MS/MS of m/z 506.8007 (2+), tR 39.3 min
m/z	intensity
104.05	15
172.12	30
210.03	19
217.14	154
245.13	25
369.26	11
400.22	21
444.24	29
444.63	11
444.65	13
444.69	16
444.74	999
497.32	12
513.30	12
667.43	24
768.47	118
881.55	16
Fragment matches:
| m/z | ion |
|---|---|
| 369.26 | y3 |
| 497.32 | y4 |
| 667.43 | y6 |
| 768.47 | y7 |
| 881.55 | y8 |
| 245.13 | b2 |
| 217.14 | a2 |
| 400.22 | int TGIQ |
| 104.05 | immonium M |
Potential peptides:
  MITGIQITK(+8) - near certain, 99%
Formula: C38[13C]6H81N9[15N]2O13S
Share of listed intensity explained: 26%
Bond coverage: 5 of 8
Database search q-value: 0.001
Taxon: Escherichia coli
Neutral mass: 1011.587 Da
Residues whose order the peaks leave open: G4-I5, I7-K9

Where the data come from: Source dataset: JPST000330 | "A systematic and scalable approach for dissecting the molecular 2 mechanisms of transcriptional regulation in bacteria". Sample organism: Escherichia coli. The peptides come from proteins digested with trypsin. MS/MS on LTQ Orbitrap Elite, fragmentation by HCD.